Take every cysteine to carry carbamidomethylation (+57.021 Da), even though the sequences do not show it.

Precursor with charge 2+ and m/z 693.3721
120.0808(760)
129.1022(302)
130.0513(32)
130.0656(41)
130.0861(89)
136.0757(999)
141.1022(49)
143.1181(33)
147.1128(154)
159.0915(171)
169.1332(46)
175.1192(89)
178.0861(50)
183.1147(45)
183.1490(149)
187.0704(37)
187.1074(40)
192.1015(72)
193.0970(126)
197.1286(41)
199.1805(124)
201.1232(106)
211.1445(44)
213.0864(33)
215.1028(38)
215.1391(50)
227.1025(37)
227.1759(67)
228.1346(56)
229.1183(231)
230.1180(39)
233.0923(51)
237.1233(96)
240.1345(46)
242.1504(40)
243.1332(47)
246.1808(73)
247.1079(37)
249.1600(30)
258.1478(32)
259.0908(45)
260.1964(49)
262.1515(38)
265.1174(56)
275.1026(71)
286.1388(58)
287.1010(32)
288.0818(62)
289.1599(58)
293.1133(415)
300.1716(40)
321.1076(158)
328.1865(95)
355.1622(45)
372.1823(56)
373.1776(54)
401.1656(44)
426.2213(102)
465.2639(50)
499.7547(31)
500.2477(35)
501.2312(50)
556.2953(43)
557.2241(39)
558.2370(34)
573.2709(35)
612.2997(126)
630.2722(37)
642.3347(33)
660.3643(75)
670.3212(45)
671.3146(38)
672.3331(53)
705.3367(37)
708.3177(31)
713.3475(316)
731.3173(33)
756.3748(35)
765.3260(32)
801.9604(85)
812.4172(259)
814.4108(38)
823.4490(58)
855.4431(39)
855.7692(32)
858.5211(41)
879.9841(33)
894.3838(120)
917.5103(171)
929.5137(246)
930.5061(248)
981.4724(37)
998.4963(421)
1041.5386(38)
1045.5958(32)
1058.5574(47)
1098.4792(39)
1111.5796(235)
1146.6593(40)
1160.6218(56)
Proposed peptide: LDVQ(deam)PDMNVLLK
ID confidence: 40%
Lower-ranked matches: LDVQPDMN(deam)VLLK - 5%
Observed mass: 1384.730 Da
Explained peaks for the leading candidate: [(147.1128, "y(1)"), (260.1964, "y(2)"), (929.5137, "y(8)"), (465.2639, "y(8)++"), (1058.5574, "y(9)"), (229.1183, "b(2)"), (328.1865, "b(3)"), (129.1022, "y(1)-H2O"), (130.0861, "y(1)-NH3"), (201.1232, "a(2)")]

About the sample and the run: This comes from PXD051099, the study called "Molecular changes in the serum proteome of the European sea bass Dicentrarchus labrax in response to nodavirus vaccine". The sample originates from Dicentrarchus labrax. Recorded for this sample: material: blood serum. The sample was digested using trypsin. MS/MS acquired on Orbitrap Exploris 480.